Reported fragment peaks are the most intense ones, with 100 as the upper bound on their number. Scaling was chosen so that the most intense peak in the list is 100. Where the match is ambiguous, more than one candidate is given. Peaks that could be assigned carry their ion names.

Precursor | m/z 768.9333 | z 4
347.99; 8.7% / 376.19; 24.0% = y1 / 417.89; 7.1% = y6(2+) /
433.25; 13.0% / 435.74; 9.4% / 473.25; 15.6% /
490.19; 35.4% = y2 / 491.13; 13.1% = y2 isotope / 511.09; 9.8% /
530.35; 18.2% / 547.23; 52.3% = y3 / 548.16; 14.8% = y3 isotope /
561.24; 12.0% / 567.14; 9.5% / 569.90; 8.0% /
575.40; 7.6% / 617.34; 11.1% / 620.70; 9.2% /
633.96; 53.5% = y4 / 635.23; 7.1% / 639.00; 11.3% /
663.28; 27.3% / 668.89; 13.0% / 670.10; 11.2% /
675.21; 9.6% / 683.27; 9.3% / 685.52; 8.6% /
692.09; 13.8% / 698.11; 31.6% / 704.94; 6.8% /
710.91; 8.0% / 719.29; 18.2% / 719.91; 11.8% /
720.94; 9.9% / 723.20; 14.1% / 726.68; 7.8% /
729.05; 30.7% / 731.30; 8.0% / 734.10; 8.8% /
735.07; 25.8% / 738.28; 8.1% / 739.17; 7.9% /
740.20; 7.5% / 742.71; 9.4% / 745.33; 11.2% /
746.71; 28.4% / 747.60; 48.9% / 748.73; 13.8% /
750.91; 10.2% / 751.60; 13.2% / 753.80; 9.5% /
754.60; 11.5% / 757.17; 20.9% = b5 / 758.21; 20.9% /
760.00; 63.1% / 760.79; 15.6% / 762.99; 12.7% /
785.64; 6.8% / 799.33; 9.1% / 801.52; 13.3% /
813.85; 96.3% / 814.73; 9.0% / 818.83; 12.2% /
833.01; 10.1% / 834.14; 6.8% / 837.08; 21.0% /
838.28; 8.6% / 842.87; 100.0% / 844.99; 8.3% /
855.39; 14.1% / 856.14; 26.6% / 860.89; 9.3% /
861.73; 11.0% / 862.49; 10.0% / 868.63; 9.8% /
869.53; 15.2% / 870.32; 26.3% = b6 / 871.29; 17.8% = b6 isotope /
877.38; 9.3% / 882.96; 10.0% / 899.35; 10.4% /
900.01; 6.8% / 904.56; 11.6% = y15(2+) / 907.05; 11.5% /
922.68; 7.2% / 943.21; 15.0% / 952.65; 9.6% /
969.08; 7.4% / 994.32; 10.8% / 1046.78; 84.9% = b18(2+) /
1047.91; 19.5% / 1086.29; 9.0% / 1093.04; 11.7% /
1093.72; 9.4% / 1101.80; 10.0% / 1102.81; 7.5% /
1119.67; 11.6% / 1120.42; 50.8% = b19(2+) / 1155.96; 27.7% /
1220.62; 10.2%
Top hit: [TMT6plex]-IPIGFIPLGQTSSLSHTLFAESGNK[TMT6plex]
Assignment confidence: 99%
Modified residues: a TMT 6/10/11-plex tag on the N-terminus and a TMT 6/10/11-plex tag on K25
Mass error: -0.7 ppm
Explained intensity: 24%
Cleavages seen: 9 of 24
Neutral mass: 3071.704 Da
Order taken from the database: I1-F5, P7-Q10, T11-L18, A20-E21

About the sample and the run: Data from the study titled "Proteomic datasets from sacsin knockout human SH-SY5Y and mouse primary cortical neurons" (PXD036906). The origin of the sample is Mus musculus. Peptides were generated by digestion with trypsin. Peptide fragmentation: CID. Fragments were measured at unit resolution, so match them within 0.5 m/z.